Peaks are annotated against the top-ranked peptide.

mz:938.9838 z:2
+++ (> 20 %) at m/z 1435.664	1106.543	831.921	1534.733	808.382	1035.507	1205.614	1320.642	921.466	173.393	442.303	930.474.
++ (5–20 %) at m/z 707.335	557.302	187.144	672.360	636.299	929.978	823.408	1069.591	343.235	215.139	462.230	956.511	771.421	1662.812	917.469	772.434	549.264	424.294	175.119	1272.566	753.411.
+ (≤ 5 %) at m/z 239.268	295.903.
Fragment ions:
175.119  y(1) +R
462.230  y(4) +ASQ[Deamidated]
549.264  y(5) +S
636.299  y(6) +S
707.335  y(7) +A
808.382  y(8) +T
921.466  y(9) +L
1035.507  y(10) +N
1106.543  y(11) +A
1205.614  y(12) +V
1320.642  y(13) +D
1435.664  y(14) +D
1534.733  y(15) +V
831.921  y(16)(2+) +K
215.139  b(2) +TI
343.235  b(3) +K
442.303  b(4) +V
672.360  b(6) +DD
771.421  b(7) +V
956.511  b(9) +AN
1069.591  b(10) +L
823.408  y(16)-17(2+)
424.294  b(4)-18
753.411  b(7)-18
187.144  a(2)
929.978  prec-18(2+)
930.474  prec-17(2+)
Putative IDs:
  TIKVDDVANLTASSASQ[Deamidated]R - 0.95
Mods: deamidation on Q17 | Monoisotopic mass: 1875.9538 Da | Bonds covered: 14 of 17 | Source protein: non-specific serine/threonine protein kinase (spk1, A0A0D8FWM5) | Organism: Ferrimicrobium acidiphilum | Measured neutral mass: 1875.953 Da | Residues the ladder does not order: T1-I2, A15-Q17

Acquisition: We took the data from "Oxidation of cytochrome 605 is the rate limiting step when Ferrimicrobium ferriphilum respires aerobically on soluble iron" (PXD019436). The sample was sourced from Ferrimicrobium acidiphilum DSM 19497. Experimental condition: run type: fraction series; strain: DSM 19497; material: cells; fraction: basic reverse phase fraction 09. Digestion enzyme: trypsin. Instrument used: Orbitrap Fusion. Fragmentation used: HCD.